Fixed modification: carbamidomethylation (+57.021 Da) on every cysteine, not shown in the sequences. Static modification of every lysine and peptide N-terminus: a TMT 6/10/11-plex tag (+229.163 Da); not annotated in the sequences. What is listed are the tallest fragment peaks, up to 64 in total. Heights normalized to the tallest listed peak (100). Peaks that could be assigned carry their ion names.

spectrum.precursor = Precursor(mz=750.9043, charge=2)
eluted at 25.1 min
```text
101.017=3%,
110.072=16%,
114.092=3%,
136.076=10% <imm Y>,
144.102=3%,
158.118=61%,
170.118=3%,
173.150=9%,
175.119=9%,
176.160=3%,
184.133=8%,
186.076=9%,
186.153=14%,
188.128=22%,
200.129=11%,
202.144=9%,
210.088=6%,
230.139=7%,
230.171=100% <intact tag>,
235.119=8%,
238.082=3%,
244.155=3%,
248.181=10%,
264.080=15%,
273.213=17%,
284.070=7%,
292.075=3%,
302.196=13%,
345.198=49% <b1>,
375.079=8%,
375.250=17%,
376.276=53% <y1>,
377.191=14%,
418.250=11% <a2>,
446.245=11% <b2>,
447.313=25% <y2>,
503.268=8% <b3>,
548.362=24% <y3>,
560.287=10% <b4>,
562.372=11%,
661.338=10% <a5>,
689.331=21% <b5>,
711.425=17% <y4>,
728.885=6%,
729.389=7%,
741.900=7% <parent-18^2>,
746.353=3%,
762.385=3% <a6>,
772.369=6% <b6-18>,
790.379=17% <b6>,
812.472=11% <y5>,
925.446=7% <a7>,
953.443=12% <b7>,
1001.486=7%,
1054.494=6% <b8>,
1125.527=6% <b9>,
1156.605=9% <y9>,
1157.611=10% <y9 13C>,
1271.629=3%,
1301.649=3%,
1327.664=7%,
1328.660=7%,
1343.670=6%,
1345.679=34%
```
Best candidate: DTGGETYTAK, 99%
Modifications: only the fixed ones
Theoretical neutral mass: 1499.7873 Da
Source protein: Collagen alpha-5(VI) chain (Col6a5, A6H584)
Species: Mus musculus
Precursor neutral mass: 1499.794 Da
Order not fixed by the main ion series: none

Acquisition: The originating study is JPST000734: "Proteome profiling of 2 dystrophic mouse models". Species of origin: Mus musculus. Experimental condition: strain: C57BL/6 background; material: tibialis anterior muscle; health: mixed: healthy and Duchenne muscular dystrophy models; multiplexed genotypes: wild type, mdx, mdx52 (3 mice each); fraction: IEF fraction 32. The digest was prepared with trypsin. The instrument in this experiment was Q Exactive; ions were fragmented by HCD.